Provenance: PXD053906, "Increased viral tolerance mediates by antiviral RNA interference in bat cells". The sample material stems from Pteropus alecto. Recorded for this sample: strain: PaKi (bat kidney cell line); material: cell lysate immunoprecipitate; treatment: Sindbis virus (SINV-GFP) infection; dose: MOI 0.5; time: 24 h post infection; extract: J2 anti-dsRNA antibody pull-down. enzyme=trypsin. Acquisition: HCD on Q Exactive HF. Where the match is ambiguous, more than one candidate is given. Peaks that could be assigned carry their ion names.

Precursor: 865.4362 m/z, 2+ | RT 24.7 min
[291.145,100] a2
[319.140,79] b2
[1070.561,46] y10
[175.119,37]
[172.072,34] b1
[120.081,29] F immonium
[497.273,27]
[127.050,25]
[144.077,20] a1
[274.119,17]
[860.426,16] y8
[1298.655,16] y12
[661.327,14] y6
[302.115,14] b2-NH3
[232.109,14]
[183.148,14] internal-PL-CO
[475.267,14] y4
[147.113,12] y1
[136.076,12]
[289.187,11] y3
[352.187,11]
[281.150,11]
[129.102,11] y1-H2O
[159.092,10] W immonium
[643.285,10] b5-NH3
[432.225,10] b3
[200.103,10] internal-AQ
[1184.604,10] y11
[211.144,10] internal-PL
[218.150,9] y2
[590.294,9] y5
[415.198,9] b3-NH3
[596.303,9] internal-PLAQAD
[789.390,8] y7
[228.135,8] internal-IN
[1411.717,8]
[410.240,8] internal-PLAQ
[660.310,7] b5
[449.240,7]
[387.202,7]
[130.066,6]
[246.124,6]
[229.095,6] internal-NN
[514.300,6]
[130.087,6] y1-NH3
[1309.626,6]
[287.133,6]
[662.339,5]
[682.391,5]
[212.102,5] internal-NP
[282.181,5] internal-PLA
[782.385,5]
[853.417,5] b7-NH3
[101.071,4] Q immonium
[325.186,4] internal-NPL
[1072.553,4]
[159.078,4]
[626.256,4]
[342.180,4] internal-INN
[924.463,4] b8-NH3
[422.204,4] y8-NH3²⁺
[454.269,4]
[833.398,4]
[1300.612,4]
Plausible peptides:
1. (cam)-NFINNPLAQADWAAK - 0.60
Measured neutral mass: 1728.858 Da